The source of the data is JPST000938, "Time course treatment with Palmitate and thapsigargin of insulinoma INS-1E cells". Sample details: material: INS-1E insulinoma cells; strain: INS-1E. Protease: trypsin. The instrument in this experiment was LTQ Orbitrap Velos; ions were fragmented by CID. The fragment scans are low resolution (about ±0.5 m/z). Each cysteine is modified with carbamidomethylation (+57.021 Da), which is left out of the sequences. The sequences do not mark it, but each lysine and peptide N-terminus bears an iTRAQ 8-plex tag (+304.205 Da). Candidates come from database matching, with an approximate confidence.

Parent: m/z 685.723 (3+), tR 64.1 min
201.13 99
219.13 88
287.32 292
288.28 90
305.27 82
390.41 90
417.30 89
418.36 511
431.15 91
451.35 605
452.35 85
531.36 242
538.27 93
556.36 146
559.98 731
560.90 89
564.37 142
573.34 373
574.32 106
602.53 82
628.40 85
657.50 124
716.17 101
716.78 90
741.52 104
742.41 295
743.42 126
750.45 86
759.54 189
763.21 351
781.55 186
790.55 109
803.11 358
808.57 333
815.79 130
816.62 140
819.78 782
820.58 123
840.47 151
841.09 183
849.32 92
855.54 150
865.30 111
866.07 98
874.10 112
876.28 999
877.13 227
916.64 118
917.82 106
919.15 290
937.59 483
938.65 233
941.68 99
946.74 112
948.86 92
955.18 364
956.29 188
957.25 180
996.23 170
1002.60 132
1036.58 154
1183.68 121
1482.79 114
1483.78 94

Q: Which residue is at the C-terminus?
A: Arginine (R)

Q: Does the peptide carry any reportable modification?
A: No modification to report.

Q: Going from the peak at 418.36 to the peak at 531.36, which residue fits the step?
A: The residue matching the gap of 113.00 is leucine or isoleucine (L/I), residue mass 113.08.

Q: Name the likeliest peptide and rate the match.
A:
  LLGSFDVFIADERIR (99%)

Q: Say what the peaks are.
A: 573.34 [y(4)]; 287.32 [y(4)²⁺]; 759.54 [y(6)]; 559.98 [y(9)²⁺]; 763.21 [y(13)²⁺]; 819.78 [y(14)²⁺]; 418.36 [b(1)]; 531.36 [b(2)]; 937.59 [b(6)]; 1036.58 [b(7)]; 1183.68 [b(8)]; 1482.79 [b(11)]; 556.36 [y(4)-NH3]; 855.54 [y(7)-NH3]; 1002.60 [y(8)-NH3]; 657.50 [b(4)-H2O]; 390.41 [a(1)]; 742.41 [y(6)-NH3 or b(11)²⁺]; 574.32 [y(4)+i]; 938.65 [b(6)+i]; 1483.78 [b(11)+i]

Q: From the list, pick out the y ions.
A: y4, y6, y9, y13 and y14.